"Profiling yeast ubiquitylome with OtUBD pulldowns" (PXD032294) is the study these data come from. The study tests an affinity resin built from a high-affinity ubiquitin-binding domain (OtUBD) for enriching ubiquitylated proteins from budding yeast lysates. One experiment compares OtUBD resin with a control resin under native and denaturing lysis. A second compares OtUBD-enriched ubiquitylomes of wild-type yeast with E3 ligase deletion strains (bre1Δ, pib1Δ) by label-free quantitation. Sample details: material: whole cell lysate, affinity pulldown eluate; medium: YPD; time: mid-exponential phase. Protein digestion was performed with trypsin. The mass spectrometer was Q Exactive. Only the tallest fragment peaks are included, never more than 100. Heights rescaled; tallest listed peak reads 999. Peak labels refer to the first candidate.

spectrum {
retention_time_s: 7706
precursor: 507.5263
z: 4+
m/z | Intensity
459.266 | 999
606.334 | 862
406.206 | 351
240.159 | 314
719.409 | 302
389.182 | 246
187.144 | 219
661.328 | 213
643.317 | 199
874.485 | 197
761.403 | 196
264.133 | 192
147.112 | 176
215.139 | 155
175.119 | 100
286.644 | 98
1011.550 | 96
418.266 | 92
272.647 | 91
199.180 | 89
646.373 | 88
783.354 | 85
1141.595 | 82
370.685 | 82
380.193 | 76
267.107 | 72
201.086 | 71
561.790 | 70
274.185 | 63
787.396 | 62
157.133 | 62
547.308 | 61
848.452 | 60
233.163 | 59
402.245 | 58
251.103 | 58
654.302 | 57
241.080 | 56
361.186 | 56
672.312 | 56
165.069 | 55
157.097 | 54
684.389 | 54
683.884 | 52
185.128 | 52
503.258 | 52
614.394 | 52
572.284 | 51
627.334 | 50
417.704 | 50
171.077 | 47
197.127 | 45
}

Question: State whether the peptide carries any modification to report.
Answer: The answer is no.

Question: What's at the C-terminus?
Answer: K, lysine.

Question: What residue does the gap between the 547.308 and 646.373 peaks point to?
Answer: The spacing comes out at 99.065. That corresponds to valine (V), residue mass 99.068.

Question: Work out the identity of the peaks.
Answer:
147.112 → y1
286.644 → b5-18^2+
380.193 → internal-IEH
389.182 → b3-17
406.206 → b3
418.266 → y4
503.258 → b4
547.308 → y5
561.790 → y10-18^2+
572.284 → b5-18
627.334 → y11^2+
643.317 → b6-18
646.373 → y6
661.328 → b6
683.884 → y12^2+
684.389 → y12^2+ isotope
719.409 → y13^2+
761.403 → y7
874.485 → y8
1011.550 → y9

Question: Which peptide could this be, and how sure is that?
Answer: KYNPSALIEHLDVESALK [near certain]

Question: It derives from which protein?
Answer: DNA-directed RNA polymerase I subunit RPA190 (RPA190, P10964), residues 1079 to 1096.

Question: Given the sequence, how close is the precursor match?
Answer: Calc. m/z 507.5257, error +1.3 ppm.

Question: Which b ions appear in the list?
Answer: b3, b4 and b6.

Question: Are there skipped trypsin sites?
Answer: The count is 1, after K1.